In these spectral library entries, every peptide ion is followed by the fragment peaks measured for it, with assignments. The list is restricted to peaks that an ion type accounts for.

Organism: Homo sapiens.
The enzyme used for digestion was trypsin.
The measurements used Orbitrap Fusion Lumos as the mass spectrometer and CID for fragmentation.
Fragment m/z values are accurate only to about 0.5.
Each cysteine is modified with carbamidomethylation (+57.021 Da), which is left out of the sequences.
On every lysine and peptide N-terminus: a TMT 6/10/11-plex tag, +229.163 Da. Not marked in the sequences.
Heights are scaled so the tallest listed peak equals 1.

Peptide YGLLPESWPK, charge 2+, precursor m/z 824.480
<pre>
• 376.33 | 0.07 [y1]
• 393.31 | 0.06 [b1]
• 450.32 | 0.11 [b2]
• 473.44 | 0.52 [y2]
• 535.41 | 0.10 [a3]
• 563.43 | 0.45 [b3]
• 648.51 | 0.09 [a4]
• 676.56 | 0.81 [b4]
• 746.57 | 0.18 [y4]
• 815.56 | 0.11 [precursor-18^2]
• 875.60 | 0.03 [y5]
• 902.67 | 0.13 [b6]
• 954.61 | 0.03 [y6-18]
• 971.78 | 0.05 [b7-18]
• 972.72 | 1.00 [y6]
• 989.60 | 0.11 [b7]
• 1085.74 | 0.18 [y7]
• 1147.72 | 0.08 [a8]
• 1157.71 | 0.10 [b8-18]
• 1175.75 | 0.19 [b8]
• 1198.79 | 0.03 [y8]
• 1255.82 | 0.13 [y9]
</pre>
Assignment confidence: firm

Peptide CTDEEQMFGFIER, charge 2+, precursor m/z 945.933
<pre>
• 390.23 | 0.10 [b1]
• 491.28 | 0.09 [b2]
• 562.32 | 0.08 [b7^2]
• 606.37 | 0.69 [b3]
• 621.39 | 0.08 [y5]
• 735.39 | 0.23 [b4]
• 768.49 | 0.14 [y6]
• 836.44 | 0.09 [a5]
• 864.46 | 0.22 [b5]
• 899.59 | 0.09 [y7]
• 937.15 | 0.30 [precursor-18^2]
• 992.49 | 0.20 [b6]
• 1027.65 | 0.28 [y8]
• 1123.52 | 0.22 [b7]
• 1156.66 | 0.30 [y9]
• 1270.67 | 0.19 [b8]
• 1285.71 | 1.00 [y10]
• 1286.63 | 0.08 [y10 isotope]
• 1327.67 | 0.14 [b9]
• 1400.74 | 0.14 [y11]
• 1474.60 | 0.15 [b10]
• 1501.75 | 0.25 [y12]
• 1587.77 | 0.09 [b11]
• 1716.82 | 0.29 [b12]
</pre>
Assignment confidence: firm

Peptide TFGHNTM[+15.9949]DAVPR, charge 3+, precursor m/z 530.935
<pre>
• 272.24 | 0.10 [y2]
• 336.69 | 0.15 [b4^2]
• 371.27 | 0.04 [y3]
• 393.73 | 0.27 [b5^2]
• 442.30 | 0.17 [y4]
• 444.29 | 0.17 [b6^2]
• 451.44 | 0.12 [y8-18^2]
• 508.89 | 0.06 [b7-18^2]
• 517.74 | 0.08 [b7^2]
• 525.10 | 1.00 [precursor-18^3]
• 535.35 | 0.06 [b3]
• 557.30 | 0.13 [y5 or y10^2]
• 566.47 | 0.05 [b8-18^2]
• 575.33 | 0.18 [b8^2]
• 610.88 | 0.12 [b9^2]
• 660.38 | 0.10 [b10^2]
• 672.44 | 0.17 [b4]
• 704.40 | 0.11 [y6]
• 805.52 | 0.12 [y7]
• 919.51 | 0.05 [y8]
</pre>
Assignment confidence: firm

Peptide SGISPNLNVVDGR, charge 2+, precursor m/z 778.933
<pre>
• 232.12 | 0.18 [y2]
• 317.20 | 0.05 [b1]
• 374.23 | 0.10 [b2]
• 459.37 | 0.15 [a3]
• 487.34 | 0.27 [b3]
• 556.39 | 0.11 [b4-18]
• 574.40 | 0.26 [b4]
• 659.38 | 0.06 [y6]
• 770.15 | 0.28 [precursor-18^2]
• 785.45 | 0.07 [b6]
• 898.59 | 0.09 [b7]
• 983.64 | 0.35 [y9]
• 1012.64 | 0.14 [b8]
• 1070.63 | 0.37 [y10]
• 1111.69 | 0.11 [b9]
• 1210.76 | 0.09 [b10]
• 1240.73 | 0.14 [y12]
• 1325.84 | 1.00 [b11]
• 1382.84 | 0.06 [b12]
</pre>
Assignment confidence: firm

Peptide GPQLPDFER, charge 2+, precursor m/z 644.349
<pre>
• 434.22 | 0.03 [y3-17]
• 451.27 | 0.78 [y3]
• 512.35 | 0.12 [b3]
• 566.16 | 0.03 [y4]
• 597.50 | 0.08 [a4]
• 608.49 | 0.03 [b4-17]
• 625.44 | 0.36 [b4]
• 626.42 | 0.07 [b4 isotope]
• 635.48 | 0.17 [precursor-18^2]
• 663.34 | 0.12 [y5]
• 776.49 | 0.05 [y6]
• 837.56 | 1.00 [b6]
• 984.70 | 0.04 [b7]
• 1001.58 | 0.14 [y8]
• 1113.67 | 0.22 [b8]
</pre>
Assignment confidence: firm